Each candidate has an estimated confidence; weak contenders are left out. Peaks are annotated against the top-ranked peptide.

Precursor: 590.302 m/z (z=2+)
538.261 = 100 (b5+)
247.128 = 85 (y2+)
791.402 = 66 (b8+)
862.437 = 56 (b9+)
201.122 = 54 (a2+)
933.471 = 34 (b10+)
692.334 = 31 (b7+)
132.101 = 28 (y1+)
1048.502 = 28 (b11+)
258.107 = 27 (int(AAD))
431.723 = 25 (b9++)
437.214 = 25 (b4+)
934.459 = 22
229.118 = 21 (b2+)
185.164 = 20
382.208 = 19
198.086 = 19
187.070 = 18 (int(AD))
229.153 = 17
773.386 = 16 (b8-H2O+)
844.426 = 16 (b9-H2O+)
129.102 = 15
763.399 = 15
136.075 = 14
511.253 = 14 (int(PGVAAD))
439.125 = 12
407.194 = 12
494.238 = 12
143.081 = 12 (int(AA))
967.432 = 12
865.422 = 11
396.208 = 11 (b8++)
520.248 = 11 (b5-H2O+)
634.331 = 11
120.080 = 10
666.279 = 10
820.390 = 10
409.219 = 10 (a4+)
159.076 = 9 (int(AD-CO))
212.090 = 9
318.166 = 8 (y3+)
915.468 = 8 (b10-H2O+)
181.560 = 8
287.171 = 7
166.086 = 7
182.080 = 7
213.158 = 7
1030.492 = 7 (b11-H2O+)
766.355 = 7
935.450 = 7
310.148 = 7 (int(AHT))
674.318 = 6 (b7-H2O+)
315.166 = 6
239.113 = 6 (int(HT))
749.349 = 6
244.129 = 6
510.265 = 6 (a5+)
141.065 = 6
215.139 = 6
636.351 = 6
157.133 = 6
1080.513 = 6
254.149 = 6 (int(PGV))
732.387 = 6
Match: DIAHTPGVAADL 99%
Molecular formula: C51H82N14O18; Matched intensity: 68%; Cleavages seen: 8 of 11; From protein: Malate dehydrogenase, mitochondrial (MDH2, P40926); Measured neutral mass: 1178.589 Da; Order taken from the database: D1-I2, A3-H4, P6-G7

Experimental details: Sample: Homo sapiens. The protease here was chymotrypsin. Instrument and fragmentation method: Orbitrap Eclipse, HCD.